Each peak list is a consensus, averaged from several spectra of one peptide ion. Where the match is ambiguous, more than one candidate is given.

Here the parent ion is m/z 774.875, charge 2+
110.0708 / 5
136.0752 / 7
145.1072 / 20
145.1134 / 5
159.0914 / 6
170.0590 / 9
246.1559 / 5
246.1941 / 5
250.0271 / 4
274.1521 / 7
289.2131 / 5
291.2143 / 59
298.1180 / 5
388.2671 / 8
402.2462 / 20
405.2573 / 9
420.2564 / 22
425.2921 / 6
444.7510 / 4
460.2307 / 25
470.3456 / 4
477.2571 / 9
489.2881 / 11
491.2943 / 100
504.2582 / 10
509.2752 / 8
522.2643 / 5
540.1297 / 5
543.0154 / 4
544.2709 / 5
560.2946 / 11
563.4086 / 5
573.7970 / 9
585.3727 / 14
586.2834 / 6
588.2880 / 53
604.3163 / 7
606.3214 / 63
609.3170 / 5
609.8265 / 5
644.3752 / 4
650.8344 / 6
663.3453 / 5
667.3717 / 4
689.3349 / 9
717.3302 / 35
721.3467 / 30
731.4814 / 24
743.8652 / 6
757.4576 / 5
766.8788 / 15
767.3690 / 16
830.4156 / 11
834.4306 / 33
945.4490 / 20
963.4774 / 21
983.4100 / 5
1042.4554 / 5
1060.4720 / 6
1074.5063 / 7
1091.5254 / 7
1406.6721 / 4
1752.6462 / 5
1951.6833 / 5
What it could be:
#1 (+144.10)-E(-18.01)W(+15.99)QELDDAEK(+144.10)	firm, 99%
Modified residues: an iTRAQ 4-plex tag on the N-terminus, cyclisation to pyroglutamate on E1, oxidation on W2 and an iTRAQ 4-plex tag on K10
Theoretical neutral mass: 1547.7347 Da
Matched intensity: 45%
What each peak is:
- 291.2143: y1
- 420.2564: y2
- 491.2943: y3
- 606.3214: y4
- 721.3467: y5
- 834.4306: y6
- 963.4774: y7
- 1091.5254: y8
- 402.2462: y2-H2O
- 1074.5063: y8-NH3
- 159.0914: imm. W
- 145.1072: cleaved tag

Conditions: Sample source (organism): Plasmodium falciparum. Which fragmentation method? HCD.